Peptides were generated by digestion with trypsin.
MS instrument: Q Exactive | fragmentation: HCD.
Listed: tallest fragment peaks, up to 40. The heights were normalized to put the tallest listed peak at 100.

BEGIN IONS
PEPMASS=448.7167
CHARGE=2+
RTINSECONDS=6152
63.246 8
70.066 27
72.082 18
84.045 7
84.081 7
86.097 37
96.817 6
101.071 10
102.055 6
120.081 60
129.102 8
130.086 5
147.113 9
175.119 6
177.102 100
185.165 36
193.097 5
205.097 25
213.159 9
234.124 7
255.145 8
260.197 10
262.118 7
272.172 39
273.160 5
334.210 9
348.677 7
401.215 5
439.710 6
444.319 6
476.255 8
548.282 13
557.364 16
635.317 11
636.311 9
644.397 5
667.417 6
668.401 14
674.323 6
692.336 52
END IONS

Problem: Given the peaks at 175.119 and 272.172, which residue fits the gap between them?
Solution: The peaks are 97.053 apart, matching proline (P) with residue mass 97.053.

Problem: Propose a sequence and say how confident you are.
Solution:
1) GFGSFEPR: very strong, 99%

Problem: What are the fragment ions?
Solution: 175.119 (y1), 272.172 (y2), 401.215 (y3), 548.282 (y4), 635.317 (y5), 692.336 (y6), 205.097 (b2), 262.118 (b3), 255.145 (y2-NH3), 674.323 (y6-H2O), 177.102 (a2), 234.124 (a3), 439.710 (prec-H2O++), 70.066 (Imm-P), 84.045 (Imm-E-H2O), 102.055 (Imm-E), 120.081 (Imm-F)

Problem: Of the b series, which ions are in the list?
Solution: b2 and b3.

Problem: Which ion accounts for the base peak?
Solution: The peak at m/z 177.102 belongs to a2, i.e. the first 2 residues (GF), charge 1+, minus CO.

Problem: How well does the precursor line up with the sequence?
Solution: m/z (calc) = 448.7167; error = 0.0 ppm.

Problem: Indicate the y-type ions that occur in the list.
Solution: y1, y2, y3, y4, y5 and y6.